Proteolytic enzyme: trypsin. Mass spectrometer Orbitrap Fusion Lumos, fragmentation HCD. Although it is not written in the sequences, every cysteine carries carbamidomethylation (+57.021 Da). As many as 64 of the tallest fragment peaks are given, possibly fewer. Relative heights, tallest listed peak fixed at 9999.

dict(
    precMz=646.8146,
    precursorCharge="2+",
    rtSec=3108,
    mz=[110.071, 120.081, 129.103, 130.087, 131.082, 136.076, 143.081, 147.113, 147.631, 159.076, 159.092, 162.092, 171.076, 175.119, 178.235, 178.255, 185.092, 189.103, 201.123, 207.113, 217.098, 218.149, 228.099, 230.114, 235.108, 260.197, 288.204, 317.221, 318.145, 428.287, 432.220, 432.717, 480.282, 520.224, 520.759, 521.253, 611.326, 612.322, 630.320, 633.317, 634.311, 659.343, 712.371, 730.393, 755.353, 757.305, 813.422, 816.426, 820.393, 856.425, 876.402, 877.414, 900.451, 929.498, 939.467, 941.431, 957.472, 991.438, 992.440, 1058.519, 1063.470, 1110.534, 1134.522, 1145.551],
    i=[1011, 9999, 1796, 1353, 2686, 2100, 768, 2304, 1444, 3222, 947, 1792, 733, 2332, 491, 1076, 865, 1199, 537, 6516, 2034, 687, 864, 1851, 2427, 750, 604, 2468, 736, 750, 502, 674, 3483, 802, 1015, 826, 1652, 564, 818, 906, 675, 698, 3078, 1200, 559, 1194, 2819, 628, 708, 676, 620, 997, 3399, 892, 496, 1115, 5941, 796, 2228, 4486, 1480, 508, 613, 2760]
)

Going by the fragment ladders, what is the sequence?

A neutral mass of 1291.615 Da follows from the precursor at m/z 646.8146 with charge 2+.

The y-ion series, read from the C-terminus, with a start of 19.018 (water plus a proton):
y1 147.113: +128.095 = K
y2 260.197: +113.084 = L/I
y3 317.221: +57.024 = G
y4 480.282: +163.061 = Y
y5 611.326: +131.044 = M
y6 712.371: +101.045 = T
y7 813.422: +101.051 = T
y8 900.451: +87.029 = S
y9 957.472: +57.021 = G
y10 1058.519: +101.047 = T
y11 1145.551: +87.032 = S
Beyond the last y ion, up to the whole peptide (MH+): 147.07 = F

The match is the peptide FSTGSTTMYGLK. Its calculated mass is 1291.612 Da. These steps cannot tell L from I.

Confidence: 99%
Peak identities: 120.081 -> immonium F; 129.103 -> y1-H2O; 130.087 -> y1-NH3; 131.082 -> internal TG-CO; 136.076 -> immonium Y; 147.113 -> y1; 159.076 -> internal TG; 207.113 -> a2; 217.098 -> b2-H2O; 235.108 -> b2; 260.197 -> y2; 317.221 -> y3; 318.145 -> b3-H2O; 480.282 -> y4; 520.759 -> y10-H2O++; 521.253 -> y10-NH3++; 611.326 -> y5; 712.371 -> y6; 813.422 -> y7; 900.451 -> y8; 939.467 -> y9-H2O; 957.472 -> y9; 1058.519 -> y10; 1145.551 -> y11